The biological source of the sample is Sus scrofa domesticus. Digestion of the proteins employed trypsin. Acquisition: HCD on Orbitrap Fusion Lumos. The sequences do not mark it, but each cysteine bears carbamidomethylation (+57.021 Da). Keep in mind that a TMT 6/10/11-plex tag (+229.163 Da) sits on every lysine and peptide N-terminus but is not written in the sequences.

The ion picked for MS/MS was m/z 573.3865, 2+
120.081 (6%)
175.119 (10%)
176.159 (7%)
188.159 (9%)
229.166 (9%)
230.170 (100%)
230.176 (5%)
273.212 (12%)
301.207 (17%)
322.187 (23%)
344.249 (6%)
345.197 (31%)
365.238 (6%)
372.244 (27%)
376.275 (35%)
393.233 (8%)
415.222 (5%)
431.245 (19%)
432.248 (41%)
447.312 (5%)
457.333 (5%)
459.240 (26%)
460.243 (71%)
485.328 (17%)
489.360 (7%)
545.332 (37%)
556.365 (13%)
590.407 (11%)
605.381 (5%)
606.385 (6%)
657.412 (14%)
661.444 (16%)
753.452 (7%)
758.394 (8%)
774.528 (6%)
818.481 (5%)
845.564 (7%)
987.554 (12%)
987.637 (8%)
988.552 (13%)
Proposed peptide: AALTAIK
Assignment confidence: 80%
Alternatives: AALATIK 20%
Two adjacent residues could be the other way round.
Assigned peaks for the first candidate:
230.170  tag ion
376.275  y1
372.244  b2
485.328  b3
301.207  b1
661.444  y4
657.412  b5
273.212  a1
489.360  y2
845.564  y6
774.528  y5
344.249  a2
457.333  a3